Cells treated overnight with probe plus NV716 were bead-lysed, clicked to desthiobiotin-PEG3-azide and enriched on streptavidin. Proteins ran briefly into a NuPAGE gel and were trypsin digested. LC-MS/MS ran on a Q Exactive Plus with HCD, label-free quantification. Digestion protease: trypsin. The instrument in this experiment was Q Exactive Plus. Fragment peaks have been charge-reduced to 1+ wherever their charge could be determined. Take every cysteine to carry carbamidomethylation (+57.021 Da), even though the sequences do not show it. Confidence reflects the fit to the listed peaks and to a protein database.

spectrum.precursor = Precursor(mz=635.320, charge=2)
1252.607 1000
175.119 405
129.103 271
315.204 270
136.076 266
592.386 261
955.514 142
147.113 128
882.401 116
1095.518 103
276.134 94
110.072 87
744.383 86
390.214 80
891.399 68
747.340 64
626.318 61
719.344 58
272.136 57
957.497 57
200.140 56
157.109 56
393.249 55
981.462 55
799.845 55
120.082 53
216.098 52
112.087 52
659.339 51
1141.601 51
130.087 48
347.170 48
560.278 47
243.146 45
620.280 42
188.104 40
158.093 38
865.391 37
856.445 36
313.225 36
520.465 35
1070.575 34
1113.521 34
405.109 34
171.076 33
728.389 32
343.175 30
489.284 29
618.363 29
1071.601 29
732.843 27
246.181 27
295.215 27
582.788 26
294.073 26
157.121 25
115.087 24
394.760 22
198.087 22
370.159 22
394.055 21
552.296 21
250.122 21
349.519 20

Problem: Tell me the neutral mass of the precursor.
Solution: Applying (m/z − 1.00728) × 2 yields 1268.625 Da.

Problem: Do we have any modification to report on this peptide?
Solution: Nope.

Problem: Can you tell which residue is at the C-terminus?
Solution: R, arginine.

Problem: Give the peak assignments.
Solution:
imm(R-NH3)	112.087
imm(Y)	136.076
y1-H2O	157.109
y1-NH3	158.093
y1	175.119
y2-NH3	272.136
b3	343.175
b5	620.280
parent-H2O 2+	626.318
b6	719.344
b7-NH3	865.391
b7	882.401
b8	981.462
b9	1095.518
y9	1113.521

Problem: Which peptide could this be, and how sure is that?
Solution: RGENYVYVNR (confident, 99%)

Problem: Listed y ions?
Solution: y1 and y9.

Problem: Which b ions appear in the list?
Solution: b3, b5, b6, b7, b8 and b9.

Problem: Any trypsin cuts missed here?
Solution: Count: 1. Location: after R1.

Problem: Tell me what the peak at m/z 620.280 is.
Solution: Peak at m/z 620.280, assigned b5: the first 5 residues (RGENY), charge 1+.